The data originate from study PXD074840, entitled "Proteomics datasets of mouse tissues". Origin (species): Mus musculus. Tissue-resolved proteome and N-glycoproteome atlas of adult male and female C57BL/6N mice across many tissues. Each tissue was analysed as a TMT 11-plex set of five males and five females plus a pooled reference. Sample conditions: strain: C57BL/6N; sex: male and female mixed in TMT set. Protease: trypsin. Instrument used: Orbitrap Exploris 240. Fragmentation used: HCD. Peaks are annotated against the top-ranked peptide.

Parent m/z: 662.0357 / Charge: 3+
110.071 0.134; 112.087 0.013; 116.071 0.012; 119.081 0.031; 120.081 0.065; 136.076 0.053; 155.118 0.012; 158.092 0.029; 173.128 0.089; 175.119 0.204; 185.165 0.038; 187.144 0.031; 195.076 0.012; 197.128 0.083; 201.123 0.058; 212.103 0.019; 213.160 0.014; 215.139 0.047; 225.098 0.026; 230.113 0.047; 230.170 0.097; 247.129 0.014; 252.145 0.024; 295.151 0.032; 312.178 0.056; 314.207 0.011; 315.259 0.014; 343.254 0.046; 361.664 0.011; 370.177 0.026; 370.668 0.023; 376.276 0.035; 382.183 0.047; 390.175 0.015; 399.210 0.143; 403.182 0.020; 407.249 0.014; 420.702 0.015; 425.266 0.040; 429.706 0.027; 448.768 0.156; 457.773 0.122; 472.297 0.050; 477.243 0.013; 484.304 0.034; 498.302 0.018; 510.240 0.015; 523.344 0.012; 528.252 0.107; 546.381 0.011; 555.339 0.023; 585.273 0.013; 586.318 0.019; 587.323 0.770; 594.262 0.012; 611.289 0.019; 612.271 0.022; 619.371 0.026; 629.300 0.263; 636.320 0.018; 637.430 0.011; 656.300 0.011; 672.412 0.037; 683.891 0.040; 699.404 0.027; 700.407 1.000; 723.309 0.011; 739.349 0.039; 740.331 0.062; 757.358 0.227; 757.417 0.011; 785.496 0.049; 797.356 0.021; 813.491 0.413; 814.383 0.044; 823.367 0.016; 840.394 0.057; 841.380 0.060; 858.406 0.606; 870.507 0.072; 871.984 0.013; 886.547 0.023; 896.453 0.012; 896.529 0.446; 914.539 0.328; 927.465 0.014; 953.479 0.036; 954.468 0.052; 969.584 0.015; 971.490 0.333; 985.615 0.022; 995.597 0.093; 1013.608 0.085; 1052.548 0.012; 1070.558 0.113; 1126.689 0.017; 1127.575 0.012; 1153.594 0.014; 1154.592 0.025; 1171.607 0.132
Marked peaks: imm H 110.071 | imm R-NH3 112.087 | y1-NH3 158.092 | TV-CO internal 173.128 | y1 175.119 | VI-CO internal 185.165 | IT-CO internal 187.144 | IT-H2O internal 197.128 | TV internal 201.123 | TQ-H2O internal 212.103 | VI internal 213.160 | IT internal 215.139 | SH internal 225.098 | TQ internal 230.113 | intact tag 230.170 | y2-NH3 295.151 | y2 312.178 | ITV internal 314.207 | a1 315.259 | b1 343.254 | y6-H2O^2 370.177 | y6-NH3^2 370.668 | y3-NH3 382.183 | y3 399.210 | y7-H2O^2 420.702 | y7^2 429.706 | b2 472.297 | y8-H2O^2 477.243 | y4-H2O 510.240 | y4 528.252 | b3 587.323 | y5-H2O 611.289 | y5-NH3 612.271 | y5 629.300 | a4 672.412 | b4 700.407 | y6-H2O 739.349 | y6-NH3 740.331 | y6 757.358 | a5 785.496 | b5 813.491 | y7-H2O 840.394 | y7-NH3 841.380 | y7 858.406 | a6 886.547 | b6-H2O 896.529 | b6 914.539 | y8-H2O 953.479 | y8-NH3 954.468 | y8 971.490 | a7 985.615 | b7-H2O 995.597 | b7 1013.608 | y9-H2O 1052.548 | y9 1070.558 | b8 1126.689 | y10-H2O 1153.594 | y10 1171.607
Candidates:
#1 (+229.16)-LEDLITVITQTESHR, almost certain
Mods: a TMT 6/10/11-plex tag on the N-terminus; Molecular formula: C83[13C]4H147N22[15N]O29; Monoisotopic mass: 1983.0840 Da; Precursor error: +0.7 ppm; Bond coverage: 14 of 14; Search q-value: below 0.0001; Organism: Mus musculus; Precursor neutral mass: 1983.085 Da